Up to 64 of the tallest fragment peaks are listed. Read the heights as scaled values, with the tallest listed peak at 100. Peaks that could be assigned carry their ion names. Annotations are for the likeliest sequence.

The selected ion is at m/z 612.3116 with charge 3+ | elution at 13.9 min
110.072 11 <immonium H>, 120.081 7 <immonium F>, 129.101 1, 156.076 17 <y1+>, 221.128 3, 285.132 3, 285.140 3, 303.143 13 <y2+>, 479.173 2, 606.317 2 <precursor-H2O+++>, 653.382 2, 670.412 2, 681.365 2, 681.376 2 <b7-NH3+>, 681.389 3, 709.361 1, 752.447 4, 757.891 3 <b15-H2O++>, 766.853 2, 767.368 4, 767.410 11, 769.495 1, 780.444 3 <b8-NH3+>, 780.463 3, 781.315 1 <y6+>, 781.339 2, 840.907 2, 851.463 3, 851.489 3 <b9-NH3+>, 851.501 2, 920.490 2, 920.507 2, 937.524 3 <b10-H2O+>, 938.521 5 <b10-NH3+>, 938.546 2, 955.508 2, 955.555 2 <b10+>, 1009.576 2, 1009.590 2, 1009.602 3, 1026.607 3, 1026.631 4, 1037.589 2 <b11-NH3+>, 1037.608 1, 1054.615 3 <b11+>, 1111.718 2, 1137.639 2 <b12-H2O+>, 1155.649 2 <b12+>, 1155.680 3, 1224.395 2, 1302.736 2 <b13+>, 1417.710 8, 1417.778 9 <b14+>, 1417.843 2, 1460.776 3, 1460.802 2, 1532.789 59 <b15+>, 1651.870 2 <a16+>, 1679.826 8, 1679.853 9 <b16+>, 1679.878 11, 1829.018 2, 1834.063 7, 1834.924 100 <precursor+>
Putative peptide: ASRVRGAVASVTFDDFH
Assignment confidence: probable, 90%
Mods: none; Chemical formula: C80H123N25O25; Mass error: +0.4 ppm; Share of listed intensity explained: 67%; Bonds covered: 7 of 16; Source protein: Major vault protein (MVP, Q14764); Organism: Homo sapiens; Stretches of unproven order: A1-S10

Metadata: The sample is from Homo sapiens. The sample: run type: fraction series; strain: IHW09090; material: HLA-homozygous B lymphoblastoid cells; medium: RPMI with 15% fetal bovine serum and sodium pyruvate; extract: HLA-DQ-bound peptides (SPVL3 antibody affinity eluate); fraction: RP-HPLC fraction 21. No protease was used to prepare these peptides. Spectra were acquired on TripleTOF 5600.